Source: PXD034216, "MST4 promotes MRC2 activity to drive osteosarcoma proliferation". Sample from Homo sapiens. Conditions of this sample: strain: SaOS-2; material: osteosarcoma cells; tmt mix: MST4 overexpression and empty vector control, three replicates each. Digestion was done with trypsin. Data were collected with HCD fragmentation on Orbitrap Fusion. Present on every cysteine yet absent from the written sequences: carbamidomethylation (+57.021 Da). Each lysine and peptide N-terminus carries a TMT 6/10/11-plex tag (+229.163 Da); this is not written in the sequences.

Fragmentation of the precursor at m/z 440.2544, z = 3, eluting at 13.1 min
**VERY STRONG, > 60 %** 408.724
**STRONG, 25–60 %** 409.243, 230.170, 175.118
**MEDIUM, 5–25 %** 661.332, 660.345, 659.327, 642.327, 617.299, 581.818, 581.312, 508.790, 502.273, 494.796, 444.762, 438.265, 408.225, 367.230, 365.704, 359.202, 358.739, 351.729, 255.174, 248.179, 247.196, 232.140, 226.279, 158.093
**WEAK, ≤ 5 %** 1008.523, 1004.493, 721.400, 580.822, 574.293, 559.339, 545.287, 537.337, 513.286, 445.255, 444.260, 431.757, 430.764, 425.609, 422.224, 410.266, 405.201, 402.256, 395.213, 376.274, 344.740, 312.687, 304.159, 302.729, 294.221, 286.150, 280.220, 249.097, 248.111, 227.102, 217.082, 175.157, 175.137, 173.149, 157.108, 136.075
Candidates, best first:
1) KDDAQQR | secure, 99%
Molecular formula: C49[13C]8H97N15[15N]2O18 | Precursor mass error: +0.5 ppm | Bonds covered: 5 of 6 | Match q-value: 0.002 | Protein match: NCK-interacting protein with SH3 domain (NCKIPSD, Q9NZQ3) | Residues: 393-399 | Species: Homo sapiens | Observed mass: 1317.741 Da
Matched peaks:
175.118: y1+
230.170: intact tag
409.243: b3++
502.273: y4+
158.093: y1-NH3+
508.790: b5++
351.729: b2++
444.762: b4++
617.299: y5+
157.108: y1-H2O+
286.150: y2-NH3+